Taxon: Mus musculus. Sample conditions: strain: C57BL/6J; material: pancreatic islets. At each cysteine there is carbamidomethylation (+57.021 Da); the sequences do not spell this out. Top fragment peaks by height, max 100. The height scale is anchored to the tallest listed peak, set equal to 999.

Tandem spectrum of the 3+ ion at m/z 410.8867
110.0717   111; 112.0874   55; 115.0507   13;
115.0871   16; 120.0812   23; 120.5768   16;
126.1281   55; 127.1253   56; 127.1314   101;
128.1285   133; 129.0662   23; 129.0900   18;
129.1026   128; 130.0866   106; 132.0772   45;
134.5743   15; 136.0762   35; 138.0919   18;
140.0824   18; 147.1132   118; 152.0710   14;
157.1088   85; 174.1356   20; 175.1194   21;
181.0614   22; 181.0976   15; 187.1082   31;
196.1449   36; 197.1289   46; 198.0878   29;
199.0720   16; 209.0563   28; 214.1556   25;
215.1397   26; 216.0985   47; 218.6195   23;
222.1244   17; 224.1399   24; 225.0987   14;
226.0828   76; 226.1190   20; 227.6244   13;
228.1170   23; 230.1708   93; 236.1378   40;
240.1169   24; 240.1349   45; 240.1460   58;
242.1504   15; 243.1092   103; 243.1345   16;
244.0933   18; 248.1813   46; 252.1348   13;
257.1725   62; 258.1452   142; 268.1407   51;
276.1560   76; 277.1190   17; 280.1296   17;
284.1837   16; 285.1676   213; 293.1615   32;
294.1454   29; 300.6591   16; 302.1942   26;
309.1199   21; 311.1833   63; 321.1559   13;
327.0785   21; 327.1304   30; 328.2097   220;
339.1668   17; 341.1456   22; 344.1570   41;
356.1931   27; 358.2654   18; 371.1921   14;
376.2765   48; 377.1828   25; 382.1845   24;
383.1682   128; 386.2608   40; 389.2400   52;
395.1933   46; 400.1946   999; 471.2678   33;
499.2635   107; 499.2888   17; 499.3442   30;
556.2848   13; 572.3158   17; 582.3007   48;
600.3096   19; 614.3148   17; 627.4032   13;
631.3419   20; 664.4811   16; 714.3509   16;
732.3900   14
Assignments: 147.1132 y1 +K; 276.1560 y2 +E; 389.2400 y3 +L; 631.3419 y5 +NQ; 732.3900 y6 +T; 285.1676 b2 +RQ; 400.1946 b3 +N(deam); 499.2635 b4 +V; 600.3096 b5 +T; 300.6591 b5^2; 714.3509 b6 +N; 129.1026 y1-H2O; 130.0866 y1-NH3; 258.1452 y2-H2O; 499.2888 y4-H2O; 614.3148 y5-NH3; 268.1407 b2-NH3; 134.5743 b2-NH3^2; 382.1845 b3-H2O; 383.1682 b3-NH3; 582.3007 b5-H2O; 257.1725 a2; 471.2678 a4; 572.3158 a5; 198.0878 internal-TN-H2O; 214.1556 internal-QL-CO; 215.1397 internal-LE-CO; 216.0985 internal-TN; 242.1504 internal-QL; 243.1092 internal-NQ; 243.1345 internal-LE; 244.0933 internal-QN(deam); 344.1570 internal-TNQ; 356.1931 internal-NQL; 371.1921 internal-QLE; 112.0874 immonium R-NH3
Putative IDs:
  RQN(deam)VTNQLEK	99%
PTMs: deamidation on N3
Molecular formula: C50H87N17O19
Calculated monoisotopic mass: 1229.6364 Da
Precursor error: +1.5 ppm
Bonds covered: 8 of 9
Source protein: Glycosyltransferase 8 domain-containing protein 1 (Glt8d1, Q6NSU3)
Species: Mus musculus
Stretches of unproven order: R1-Q2